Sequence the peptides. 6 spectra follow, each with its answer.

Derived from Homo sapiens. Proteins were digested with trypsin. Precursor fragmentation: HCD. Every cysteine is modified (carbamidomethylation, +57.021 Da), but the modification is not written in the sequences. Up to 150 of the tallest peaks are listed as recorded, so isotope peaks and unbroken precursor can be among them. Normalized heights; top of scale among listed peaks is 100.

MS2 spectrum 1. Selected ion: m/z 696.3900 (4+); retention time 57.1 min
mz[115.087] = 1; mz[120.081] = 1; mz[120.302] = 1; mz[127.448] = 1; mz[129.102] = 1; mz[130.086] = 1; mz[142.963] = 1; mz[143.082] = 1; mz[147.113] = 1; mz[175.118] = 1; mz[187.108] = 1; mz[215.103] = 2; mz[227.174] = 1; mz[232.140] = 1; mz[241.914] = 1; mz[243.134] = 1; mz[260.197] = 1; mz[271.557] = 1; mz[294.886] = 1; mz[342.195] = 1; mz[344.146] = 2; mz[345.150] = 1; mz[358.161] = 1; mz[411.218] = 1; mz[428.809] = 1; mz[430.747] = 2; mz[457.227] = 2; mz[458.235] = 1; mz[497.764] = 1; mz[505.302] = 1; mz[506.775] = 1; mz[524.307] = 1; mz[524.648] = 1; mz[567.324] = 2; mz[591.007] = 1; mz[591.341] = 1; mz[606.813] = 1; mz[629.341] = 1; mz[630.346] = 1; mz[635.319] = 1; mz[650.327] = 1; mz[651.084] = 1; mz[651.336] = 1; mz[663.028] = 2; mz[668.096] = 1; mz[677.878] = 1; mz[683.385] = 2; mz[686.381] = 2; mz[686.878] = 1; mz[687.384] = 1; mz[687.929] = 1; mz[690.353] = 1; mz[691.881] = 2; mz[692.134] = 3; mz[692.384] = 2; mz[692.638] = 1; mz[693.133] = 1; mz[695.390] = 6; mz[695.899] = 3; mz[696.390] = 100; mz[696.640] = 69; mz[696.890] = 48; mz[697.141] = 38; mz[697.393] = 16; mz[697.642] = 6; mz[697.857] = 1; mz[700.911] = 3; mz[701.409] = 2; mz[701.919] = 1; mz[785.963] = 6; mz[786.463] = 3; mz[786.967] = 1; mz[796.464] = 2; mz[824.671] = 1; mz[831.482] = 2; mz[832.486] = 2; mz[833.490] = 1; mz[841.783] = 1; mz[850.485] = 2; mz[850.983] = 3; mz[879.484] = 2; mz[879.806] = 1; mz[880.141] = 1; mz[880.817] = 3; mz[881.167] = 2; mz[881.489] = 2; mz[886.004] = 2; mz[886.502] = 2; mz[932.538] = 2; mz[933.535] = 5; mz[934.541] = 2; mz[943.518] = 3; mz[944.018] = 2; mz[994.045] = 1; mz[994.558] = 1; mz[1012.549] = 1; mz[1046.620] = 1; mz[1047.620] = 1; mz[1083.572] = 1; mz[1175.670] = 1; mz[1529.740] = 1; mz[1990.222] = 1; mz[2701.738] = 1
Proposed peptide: AAALRAEITDAEGLGLKLEDRETVIK
Confidence: highly likely
Mods: none | Monoisotopic mass: 2781.5236 Da
Explained peaks: {"147.113": "y1", "260.197": "y2", "430.747": "y7++", "700.911": "y12++", "505.302": "y13+++", "785.963": "y14++", "524.307": "y14+++", "850.485": "y15++", "567.324": "y15+++", "886.004": "y16++", "591.007": "y16+++", "943.518": "y17++", "629.341": "y17+++", "994.045": "y18++", "663.028": "y18+++", "880.817": "y24+++", "143.082": "b2", "683.385": "b7", "342.195": "b7++", "796.464": "b8", "1012.549": "b10", "506.775": "b10++", "1083.572": "b11", "606.813": "b12++", "635.319": "b13++", "841.783": "b24+++", "879.484": "b25+++", "129.102": "y1-H2O", "130.086": "y1-NH3", "497.764": "b10-H2O++", "115.087": "a2", "692.134": "precursor-NH3++++", "696.390": "precursor++++", "243.134": "int. EI", "358.161": "int. LED", "591.341": "y16+++ isotope", "692.384": "precursor-NH3++++ isotope", "692.638": "precursor-NH3++++ 2nd isotope", "696.640": "precursor++++ isotope", "696.890": "precursor++++ 2nd isotope", "697.141": "precursor++++ 3rd isotope", "701.409": "y12++ isotope", "786.463": "y14++ isotope", "786.967": "y14++ 2nd isotope", "850.983": "y15++ isotope", "886.502": "y16++ isotope", "944.018": "y17++ isotope"}

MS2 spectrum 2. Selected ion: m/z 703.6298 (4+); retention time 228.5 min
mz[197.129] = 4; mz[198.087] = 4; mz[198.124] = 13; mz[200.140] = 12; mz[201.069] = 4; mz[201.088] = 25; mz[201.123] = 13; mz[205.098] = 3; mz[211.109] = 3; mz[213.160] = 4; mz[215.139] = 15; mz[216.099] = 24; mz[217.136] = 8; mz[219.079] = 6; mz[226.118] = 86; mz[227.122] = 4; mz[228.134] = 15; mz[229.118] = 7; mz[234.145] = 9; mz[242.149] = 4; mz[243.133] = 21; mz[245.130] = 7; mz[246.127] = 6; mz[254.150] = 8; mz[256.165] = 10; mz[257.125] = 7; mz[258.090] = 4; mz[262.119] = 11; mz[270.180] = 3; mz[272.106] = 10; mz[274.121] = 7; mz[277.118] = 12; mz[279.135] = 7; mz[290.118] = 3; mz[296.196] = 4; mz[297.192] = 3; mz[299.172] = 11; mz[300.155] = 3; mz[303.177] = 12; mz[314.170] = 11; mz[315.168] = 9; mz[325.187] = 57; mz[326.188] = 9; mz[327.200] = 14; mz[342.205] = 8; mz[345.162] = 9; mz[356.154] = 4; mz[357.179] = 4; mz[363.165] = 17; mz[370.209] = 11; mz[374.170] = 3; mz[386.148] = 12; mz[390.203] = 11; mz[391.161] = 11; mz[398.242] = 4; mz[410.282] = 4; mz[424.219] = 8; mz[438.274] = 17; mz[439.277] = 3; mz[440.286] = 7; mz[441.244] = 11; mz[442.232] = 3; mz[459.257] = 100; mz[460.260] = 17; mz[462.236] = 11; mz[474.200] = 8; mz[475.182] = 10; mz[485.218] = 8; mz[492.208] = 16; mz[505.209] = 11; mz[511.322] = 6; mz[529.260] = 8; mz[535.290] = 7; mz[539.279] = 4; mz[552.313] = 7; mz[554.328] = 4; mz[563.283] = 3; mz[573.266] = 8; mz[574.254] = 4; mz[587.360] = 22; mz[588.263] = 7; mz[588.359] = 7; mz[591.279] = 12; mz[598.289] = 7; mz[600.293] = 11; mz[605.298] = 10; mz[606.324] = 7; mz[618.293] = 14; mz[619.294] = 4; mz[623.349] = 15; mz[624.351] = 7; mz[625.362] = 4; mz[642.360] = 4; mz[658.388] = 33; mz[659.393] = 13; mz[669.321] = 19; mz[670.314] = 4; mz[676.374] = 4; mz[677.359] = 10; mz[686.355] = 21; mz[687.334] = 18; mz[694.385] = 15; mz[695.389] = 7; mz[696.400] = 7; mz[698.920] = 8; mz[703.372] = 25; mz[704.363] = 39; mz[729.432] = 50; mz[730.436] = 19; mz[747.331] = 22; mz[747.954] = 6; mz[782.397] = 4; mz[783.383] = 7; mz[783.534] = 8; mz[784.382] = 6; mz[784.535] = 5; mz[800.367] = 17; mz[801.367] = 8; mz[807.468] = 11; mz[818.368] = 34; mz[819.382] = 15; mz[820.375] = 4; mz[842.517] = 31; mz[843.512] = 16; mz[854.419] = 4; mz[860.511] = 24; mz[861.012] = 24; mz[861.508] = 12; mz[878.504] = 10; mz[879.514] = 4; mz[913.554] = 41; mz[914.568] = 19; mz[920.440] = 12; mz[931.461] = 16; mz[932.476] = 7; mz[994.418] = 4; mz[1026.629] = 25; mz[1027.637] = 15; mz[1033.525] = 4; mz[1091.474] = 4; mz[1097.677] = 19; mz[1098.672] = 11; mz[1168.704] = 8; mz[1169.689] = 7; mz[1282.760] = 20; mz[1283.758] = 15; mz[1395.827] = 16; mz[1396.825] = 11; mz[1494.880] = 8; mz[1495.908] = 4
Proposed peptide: MSASQLEALCPQVINAALALAAKPQSK at M+1
Confidence: highly likely
Mods: only the fixed ones | Monoisotopic mass: 2809.4830 Da
Explained peaks: {"234.145": "y2", "459.257": "y4", "587.360": "y5", "658.388": "y6", "729.432": "y7", "842.517": "y8", "913.554": "y9", "1026.629": "y10", "1097.677": "y11", "1168.704": "y12", "1282.760": "y13", "1395.827": "y14", "1494.880": "y15", "747.954": "y15++", "860.511": "y17++", "219.079": "b2", "290.118": "b3", "505.209": "b5", "618.293": "b6", "747.331": "b7", "818.368": "b8", "931.461": "b9", "1091.474": "b10", "441.244": "y4-H2O", "442.232": "y4-NH3", "201.069": "b2-H2O", "272.106": "b3-H2O", "600.293": "b6-H2O", "800.367": "b8-H2O", "262.119": "a3", "256.165": "int. AAL", "257.125": "int. NAA", "297.192": "int. AKP", "299.172": "int. INA", "314.170": "int. LEA", "325.187": "int. PQV", "327.200": "int. VIN", "345.162": "int. ALC", "370.209": "int. INAA", "374.170": "int. SASQ", "386.148": "int. CPQ", "398.242": "int. VINA", "438.274": "int. PQVI", "474.200": "int. EALC", "485.218": "int. CPQV", "552.313": "int. PQVIN", "623.349": "int. PQVINA", "326.188": "int. PQV isotope", "439.277": "int. PQVI isotope", "460.260": "y4 isotope", "588.359": "y5 isotope", "619.294": "b6 isotope", "624.351": "int. PQVINA isotope", "659.393": "y6 isotope", "730.436": "y7 isotope", "801.367": "b8-H2O isotope", "861.012": "y17++ isotope", "861.508": "y17++ 2nd isotope", "1027.637": "y10 isotope", "1098.672": "y11 isotope", "1283.758": "y13 isotope", "1396.825": "y14 isotope"}

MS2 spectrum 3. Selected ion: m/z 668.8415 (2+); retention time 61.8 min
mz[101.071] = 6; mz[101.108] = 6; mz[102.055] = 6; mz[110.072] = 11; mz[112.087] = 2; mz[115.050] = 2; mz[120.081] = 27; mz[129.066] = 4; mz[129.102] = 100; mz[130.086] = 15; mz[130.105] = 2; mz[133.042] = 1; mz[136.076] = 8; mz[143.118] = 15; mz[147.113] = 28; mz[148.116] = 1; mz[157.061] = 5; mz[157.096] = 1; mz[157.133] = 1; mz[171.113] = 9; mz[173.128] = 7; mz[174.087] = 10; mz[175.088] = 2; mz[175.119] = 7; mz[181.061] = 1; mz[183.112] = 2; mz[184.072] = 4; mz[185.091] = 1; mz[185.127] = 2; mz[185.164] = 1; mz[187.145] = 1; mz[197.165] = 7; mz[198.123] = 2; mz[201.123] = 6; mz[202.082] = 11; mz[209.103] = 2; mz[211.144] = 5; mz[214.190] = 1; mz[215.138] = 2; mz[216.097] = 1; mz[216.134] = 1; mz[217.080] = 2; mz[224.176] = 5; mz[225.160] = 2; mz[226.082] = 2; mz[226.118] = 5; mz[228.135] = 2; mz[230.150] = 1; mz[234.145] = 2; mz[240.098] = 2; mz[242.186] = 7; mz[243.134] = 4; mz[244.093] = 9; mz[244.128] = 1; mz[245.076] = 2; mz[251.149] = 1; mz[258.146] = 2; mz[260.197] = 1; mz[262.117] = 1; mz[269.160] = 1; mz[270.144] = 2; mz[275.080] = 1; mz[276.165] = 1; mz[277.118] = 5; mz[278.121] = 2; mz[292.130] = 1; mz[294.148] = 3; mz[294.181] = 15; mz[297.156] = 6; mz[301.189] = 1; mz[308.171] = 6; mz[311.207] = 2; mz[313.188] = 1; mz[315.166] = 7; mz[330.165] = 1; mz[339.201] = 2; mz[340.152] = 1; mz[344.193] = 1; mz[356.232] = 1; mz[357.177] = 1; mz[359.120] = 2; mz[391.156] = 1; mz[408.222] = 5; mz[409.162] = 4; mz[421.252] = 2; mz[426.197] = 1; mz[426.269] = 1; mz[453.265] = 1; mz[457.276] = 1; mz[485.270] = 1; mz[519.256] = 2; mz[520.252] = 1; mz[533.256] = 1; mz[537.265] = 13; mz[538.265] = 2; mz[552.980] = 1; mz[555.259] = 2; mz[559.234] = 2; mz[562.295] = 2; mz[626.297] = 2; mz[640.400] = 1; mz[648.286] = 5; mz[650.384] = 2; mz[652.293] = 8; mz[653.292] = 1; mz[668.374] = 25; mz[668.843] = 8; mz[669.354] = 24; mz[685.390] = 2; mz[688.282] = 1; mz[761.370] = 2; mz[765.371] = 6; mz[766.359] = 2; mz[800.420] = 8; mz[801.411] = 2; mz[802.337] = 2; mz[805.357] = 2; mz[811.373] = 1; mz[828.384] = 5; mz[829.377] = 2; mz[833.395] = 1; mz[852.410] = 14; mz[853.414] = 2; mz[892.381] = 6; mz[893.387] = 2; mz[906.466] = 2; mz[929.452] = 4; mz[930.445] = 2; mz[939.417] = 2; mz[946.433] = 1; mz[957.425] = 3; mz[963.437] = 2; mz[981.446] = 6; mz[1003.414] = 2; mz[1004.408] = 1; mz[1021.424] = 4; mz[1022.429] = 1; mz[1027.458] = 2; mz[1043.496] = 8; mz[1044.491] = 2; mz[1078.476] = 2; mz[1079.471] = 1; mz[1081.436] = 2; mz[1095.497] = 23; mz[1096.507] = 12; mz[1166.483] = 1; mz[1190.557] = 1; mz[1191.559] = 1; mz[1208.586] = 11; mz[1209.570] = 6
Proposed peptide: KLNESLDENFK
Confidence: almost certain
Mods: none | Monoisotopic mass: 1335.6670 Da
Explained peaks: {"147.113": "y1", "294.181": "y2", "408.222": "y3", "537.265": "y4", "652.293": "y5", "765.371": "y6", "852.410": "y7", "981.446": "y8", "1095.497": "y9", "1208.586": "y10", "242.186": "b2", "356.232": "b3", "485.270": "b4", "685.390": "b6", "800.420": "b7", "929.452": "b8", "1043.496": "b9", "1190.557": "b10", "129.102": "y1-H2O", "130.086": "y1-NH3", "519.256": "y4-H2O", "963.437": "y8-H2O", "1078.476": "y9-NH3", "1191.559": "y10-NH3", "224.176": "b2-H2O", "225.160": "b2-NH3", "339.201": "b3-NH3", "101.108": "a1", "214.190": "a2", "457.276": "a4", "668.843": "precursor++", "330.165": "int. ESL", "357.177": "int. LNE", "359.120": "int. DEN", "102.055": "imm E", "120.081": "imm F", "130.105": "y1-H2O isotope", "148.116": "y1 isotope", "538.265": "y4 isotope", "653.292": "y5 isotope", "853.414": "y7 isotope", "1044.491": "b9 isotope", "1079.471": "y9-NH3 isotope", "1096.507": "y9 isotope"}

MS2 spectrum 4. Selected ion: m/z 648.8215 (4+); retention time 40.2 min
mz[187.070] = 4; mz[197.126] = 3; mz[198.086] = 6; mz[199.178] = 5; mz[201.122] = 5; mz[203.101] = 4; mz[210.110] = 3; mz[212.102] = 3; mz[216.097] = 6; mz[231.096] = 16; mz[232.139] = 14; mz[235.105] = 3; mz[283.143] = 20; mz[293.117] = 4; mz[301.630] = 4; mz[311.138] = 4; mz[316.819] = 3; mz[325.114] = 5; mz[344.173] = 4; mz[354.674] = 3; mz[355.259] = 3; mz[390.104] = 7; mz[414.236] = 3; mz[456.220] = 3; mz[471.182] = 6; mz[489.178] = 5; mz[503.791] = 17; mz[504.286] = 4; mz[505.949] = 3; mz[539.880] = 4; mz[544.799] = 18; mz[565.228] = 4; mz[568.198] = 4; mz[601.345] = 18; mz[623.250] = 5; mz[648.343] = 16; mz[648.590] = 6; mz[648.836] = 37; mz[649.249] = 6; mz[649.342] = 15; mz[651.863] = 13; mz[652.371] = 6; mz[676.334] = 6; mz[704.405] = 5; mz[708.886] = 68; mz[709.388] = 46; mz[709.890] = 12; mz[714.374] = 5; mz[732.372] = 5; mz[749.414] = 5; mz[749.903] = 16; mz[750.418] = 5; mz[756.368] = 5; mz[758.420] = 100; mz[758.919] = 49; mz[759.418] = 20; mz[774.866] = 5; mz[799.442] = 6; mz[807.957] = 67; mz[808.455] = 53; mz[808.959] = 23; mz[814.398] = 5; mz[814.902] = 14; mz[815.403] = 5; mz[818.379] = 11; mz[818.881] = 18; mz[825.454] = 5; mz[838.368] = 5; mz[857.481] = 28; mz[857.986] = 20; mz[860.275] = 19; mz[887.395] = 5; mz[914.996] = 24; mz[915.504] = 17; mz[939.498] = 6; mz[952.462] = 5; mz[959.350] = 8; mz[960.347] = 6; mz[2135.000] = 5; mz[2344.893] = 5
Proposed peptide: QSSGENCDVVVNTLGKRAPAFEGR at M+1
Confidence: highly likely
Mods: only the fixed ones | Monoisotopic mass: 2590.2558 Da
Explained peaks: {"232.139": "y2", "676.334": "y6", "544.799": "y10++", "601.345": "y11++", "651.863": "y12++", "708.886": "y13++", "758.420": "y14++", "505.949": "y14+++", "807.957": "y15++", "857.481": "y16++", "914.996": "y17++", "216.097": "b2", "749.414": "y14-H2O++", "749.903": "y14-NH3++", "799.442": "y15-NH3++", "198.086": "b2-H2O", "471.182": "b5-H2O", "860.275": "b8-H2O", "959.350": "b9-H2O", "187.070": "int. GE", "390.104": "int. NCD", "414.236": "int. VVNT", "652.371": "y12++ isotope", "709.388": "y13++ isotope", "709.890": "y13++ 2nd isotope", "758.919": "y14++ isotope", "759.418": "y14++ 2nd isotope", "808.455": "y15++ isotope", "808.959": "y15++ 2nd isotope", "857.986": "y16++ isotope", "915.504": "y17++ isotope", "960.347": "b9-H2O isotope"}

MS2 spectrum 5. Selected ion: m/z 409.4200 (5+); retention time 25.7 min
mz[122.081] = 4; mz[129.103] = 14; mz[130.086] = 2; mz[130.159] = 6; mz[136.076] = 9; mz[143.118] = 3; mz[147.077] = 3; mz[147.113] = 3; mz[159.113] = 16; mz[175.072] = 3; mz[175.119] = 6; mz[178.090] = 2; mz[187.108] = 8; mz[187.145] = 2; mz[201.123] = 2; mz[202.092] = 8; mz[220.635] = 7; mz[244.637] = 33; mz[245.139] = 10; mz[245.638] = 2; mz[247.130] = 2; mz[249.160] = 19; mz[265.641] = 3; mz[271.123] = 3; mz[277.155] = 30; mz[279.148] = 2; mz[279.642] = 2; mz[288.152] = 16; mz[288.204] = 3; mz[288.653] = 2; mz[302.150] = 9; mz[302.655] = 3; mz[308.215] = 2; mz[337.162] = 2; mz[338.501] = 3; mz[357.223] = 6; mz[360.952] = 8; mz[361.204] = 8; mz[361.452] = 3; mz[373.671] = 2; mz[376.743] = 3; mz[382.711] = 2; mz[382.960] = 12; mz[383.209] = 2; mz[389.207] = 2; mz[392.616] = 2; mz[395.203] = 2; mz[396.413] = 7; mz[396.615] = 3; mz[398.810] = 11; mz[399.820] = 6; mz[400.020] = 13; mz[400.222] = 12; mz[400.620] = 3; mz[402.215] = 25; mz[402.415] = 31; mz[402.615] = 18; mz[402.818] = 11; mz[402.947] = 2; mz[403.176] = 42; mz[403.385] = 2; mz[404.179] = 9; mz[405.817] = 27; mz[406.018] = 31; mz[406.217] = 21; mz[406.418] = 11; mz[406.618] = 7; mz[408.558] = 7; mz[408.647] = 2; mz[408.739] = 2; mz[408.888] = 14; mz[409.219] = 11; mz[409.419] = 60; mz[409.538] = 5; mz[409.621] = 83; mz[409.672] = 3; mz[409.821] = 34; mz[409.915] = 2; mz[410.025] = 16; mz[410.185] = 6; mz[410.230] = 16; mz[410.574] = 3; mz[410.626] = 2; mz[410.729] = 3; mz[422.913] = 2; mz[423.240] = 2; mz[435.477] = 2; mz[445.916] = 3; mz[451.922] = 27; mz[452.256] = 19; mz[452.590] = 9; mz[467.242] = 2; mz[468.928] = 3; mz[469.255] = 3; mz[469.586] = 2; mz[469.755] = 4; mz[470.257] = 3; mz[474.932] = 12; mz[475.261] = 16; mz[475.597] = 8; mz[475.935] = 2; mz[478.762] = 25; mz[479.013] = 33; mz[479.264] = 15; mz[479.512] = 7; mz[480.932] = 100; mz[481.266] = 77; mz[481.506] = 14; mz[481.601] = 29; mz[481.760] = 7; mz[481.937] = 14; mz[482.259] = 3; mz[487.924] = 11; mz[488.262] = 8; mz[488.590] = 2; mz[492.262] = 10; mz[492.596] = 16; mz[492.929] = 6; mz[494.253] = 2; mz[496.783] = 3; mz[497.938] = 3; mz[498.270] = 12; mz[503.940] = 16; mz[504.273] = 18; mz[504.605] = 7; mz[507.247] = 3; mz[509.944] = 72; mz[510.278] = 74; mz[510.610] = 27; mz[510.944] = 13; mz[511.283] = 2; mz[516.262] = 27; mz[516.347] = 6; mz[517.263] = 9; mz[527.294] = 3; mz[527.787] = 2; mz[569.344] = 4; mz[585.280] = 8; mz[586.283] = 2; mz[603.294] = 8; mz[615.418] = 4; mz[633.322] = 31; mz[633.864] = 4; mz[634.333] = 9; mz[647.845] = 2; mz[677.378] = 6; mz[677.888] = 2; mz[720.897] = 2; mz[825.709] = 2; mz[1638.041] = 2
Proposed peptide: MRDLSSSEKQEHVKLQK
Confidence: almost certain
Mods: none | Monoisotopic mass: 2042.0579 Da
Explained peaks: {"147.113": "y1", "516.347": "y4", "615.418": "y5", "308.215": "y5++", "376.743": "y6++", "569.344": "y9++", "633.864": "y10++", "422.913": "y10+++", "677.378": "y11++", "451.922": "y11+++", "720.897": "y12++", "480.932": "y12+++", "509.944": "y13+++", "383.209": "y16^5", "288.152": "b2", "403.176": "b3", "202.092": "b3++", "516.262": "b4", "603.294": "b5", "302.150": "b5++", "129.103": "y1-H2O", "130.086": "y1-NH3", "496.783": "y8-NH3++", "271.123": "b2-NH3", "585.280": "b5-H2O", "488.262": "a4", "405.817": "precursor-H2O^5", "406.018": "precursor-NH3^5", "409.419": "precursor^5", "302.655": "b5++ isotope", "404.179": "b3 isotope", "406.217": "precursor-NH3^5 isotope", "406.418": "precursor-NH3^5 2nd isotope", "406.618": "precursor-NH3^5 3rd isotope", "409.621": "precursor^5 isotope", "409.821": "precursor^5 2nd isotope", "410.025": "precursor^5 3rd isotope", "452.256": "y11+++ isotope", "452.590": "y11+++ 2nd isotope", "481.266": "y12+++ isotope", "481.601": "y12+++ 2nd isotope", "481.937": "y12+++ 3rd isotope", "510.278": "y13+++ isotope", "510.610": "y13+++ 2nd isotope", "510.944": "y13+++ 3rd isotope", "517.263": "b4 isotope", "586.283": "b5-H2O isotope"}

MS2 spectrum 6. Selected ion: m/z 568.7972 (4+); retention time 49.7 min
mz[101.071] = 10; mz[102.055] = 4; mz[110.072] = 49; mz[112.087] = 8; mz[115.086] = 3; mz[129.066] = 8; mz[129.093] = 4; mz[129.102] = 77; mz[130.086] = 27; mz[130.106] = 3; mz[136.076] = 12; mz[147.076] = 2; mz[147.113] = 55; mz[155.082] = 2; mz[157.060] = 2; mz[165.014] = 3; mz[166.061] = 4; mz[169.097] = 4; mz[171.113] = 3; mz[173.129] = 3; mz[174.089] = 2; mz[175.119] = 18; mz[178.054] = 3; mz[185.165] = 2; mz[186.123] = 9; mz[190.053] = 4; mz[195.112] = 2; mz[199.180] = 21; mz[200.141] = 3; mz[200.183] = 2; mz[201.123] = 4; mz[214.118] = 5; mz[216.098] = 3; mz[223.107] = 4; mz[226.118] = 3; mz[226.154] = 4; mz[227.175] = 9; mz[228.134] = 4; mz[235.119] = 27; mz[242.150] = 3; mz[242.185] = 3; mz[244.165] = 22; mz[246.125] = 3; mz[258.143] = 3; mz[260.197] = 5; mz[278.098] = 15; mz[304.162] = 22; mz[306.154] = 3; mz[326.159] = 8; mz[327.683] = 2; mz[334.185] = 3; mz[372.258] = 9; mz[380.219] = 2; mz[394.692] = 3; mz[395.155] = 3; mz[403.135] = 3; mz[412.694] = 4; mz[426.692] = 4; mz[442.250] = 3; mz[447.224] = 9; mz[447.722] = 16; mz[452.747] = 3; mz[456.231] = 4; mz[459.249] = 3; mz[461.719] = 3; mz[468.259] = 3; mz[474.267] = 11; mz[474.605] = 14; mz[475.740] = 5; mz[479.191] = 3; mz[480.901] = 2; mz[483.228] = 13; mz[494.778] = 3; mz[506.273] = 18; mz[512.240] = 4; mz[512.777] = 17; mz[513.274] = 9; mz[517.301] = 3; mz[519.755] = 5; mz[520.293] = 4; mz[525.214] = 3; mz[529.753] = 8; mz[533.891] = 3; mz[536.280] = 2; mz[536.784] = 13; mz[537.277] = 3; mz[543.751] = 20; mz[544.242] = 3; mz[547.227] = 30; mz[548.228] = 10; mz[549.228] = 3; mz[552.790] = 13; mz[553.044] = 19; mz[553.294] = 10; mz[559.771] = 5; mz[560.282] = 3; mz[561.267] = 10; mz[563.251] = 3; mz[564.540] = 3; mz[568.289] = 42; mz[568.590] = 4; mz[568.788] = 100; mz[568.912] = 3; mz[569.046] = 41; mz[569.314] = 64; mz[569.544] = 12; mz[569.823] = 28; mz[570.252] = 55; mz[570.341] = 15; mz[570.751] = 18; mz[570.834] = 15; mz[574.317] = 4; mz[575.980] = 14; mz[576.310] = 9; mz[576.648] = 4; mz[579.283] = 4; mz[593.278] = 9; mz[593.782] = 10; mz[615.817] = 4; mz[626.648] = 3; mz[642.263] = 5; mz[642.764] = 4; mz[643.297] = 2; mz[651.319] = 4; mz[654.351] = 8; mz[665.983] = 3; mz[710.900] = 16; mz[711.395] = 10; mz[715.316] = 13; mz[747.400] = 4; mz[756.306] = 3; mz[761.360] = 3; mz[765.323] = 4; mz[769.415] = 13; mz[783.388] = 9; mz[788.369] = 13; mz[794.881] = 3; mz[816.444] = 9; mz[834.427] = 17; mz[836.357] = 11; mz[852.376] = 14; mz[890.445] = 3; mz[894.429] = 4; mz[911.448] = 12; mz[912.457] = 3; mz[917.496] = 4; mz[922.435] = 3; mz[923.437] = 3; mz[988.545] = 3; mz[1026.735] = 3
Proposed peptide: M[+15.9949]RQDPAHPHVVATGGKENALK
Confidence: almost certain
Mods: oxidation on M1 | Monoisotopic mass: 2271.1542 Da
Explained peaks: {"147.113": "y1", "260.197": "y2", "574.317": "y5", "380.219": "y7++", "816.444": "y8", "917.496": "y9", "459.249": "y9++", "988.545": "y10", "494.778": "y10++", "710.900": "y14++", "474.267": "y14+++", "575.980": "y17+++", "547.227": "b4", "715.316": "b6", "852.376": "b7", "426.692": "b7++", "543.751": "b9++", "593.278": "b10++", "129.102": "y1-H2O", "130.086": "y1-NH3", "242.185": "y2-H2O", "483.228": "b4-CH4SO", "651.319": "b6-CH4SO", "552.790": "precursor-CH4SO++++", "564.540": "precursor-NH3++++", "216.098": "int. TGG", "306.154": "int. PAH", "334.185": "int. PHV", "101.071": "imm Q", "102.055": "imm E", "110.072": "imm H", "112.087": "imm R-NH3", "130.106": "y1-H2O isotope", "474.605": "y14+++ isotope", "548.228": "b4 isotope", "549.228": "b4 2nd isotope", "553.044": "precursor-CH4SO++++ isotope", "553.294": "precursor-CH4SO++++ 2nd isotope", "576.310": "y17+++ isotope", "576.648": "y17+++ 2nd isotope", "593.782": "b10++ isotope", "711.395": "y14++ isotope"}